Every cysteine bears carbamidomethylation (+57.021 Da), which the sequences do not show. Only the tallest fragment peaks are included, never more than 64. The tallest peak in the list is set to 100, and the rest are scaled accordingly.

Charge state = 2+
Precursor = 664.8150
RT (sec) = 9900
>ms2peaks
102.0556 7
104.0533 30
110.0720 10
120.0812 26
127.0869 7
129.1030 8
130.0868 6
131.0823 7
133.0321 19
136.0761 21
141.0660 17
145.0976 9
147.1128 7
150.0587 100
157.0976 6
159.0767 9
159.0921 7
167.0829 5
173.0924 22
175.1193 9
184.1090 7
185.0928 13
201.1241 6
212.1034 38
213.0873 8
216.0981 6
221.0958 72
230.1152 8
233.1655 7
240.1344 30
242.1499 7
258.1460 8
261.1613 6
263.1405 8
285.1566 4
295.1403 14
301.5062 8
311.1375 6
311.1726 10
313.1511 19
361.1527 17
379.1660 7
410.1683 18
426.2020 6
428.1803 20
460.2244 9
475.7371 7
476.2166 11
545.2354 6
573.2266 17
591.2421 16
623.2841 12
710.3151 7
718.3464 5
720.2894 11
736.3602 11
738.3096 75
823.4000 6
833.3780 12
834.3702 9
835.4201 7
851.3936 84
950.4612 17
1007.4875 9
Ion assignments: y1 (150.0587); y2 (221.0958); y4 (379.1660); b2 (213.0873); b4 (428.1803); b5 (591.2421); b6 (738.3096); b7 (851.3936); b8 (950.4612); b9 (1007.4875); y4-H2O (361.1527); y5-H2O (460.2244); b4-H2O (410.1683); b5-H2O (573.2266); b7-H2O (833.3780); b7-NH3 (834.3702); a2 (185.0928); a6 (710.3151); a7 (823.4000); int(VG-CO) (129.1030); int(GT-CO) (131.0823); int(GT-H2O) (141.0660); int(TA-CO) (145.0976); int(VG) (157.0976); int(GT) (159.0767); int(TA) (173.0924); int(PN-CO) (184.1090); int(PN) (212.1034); int(NT) (216.0981); int(GTA) (230.1152); int(FI-CO) (233.1655); int(VGT-H2O) (240.1344); int(VGT) (258.1460); int(FI) (261.1613); int(PNT-H2O) (295.1403); int(YF) (311.1375); int(PNT) (313.1511); int(PNTY) (476.2166); int(PNTYF) (623.2841); Imm-M (104.0533); Imm-F (120.0812); Imm-Y (136.0761)
Sequence: DPNTYFIVGTAM
Certainty: 0.99
Mods: none; Elemental formula: C60H89N13O19S; Calculated mass: 1327.6118 Da; Peptide ends: one end was not made by the enzyme

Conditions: Conditions of this sample: organism: Gallus gallus; fraction: high-pH fraction 7. The proteins had been digested by trypsin. The instrument was Q Exactive, and the fragmentation method was HCD.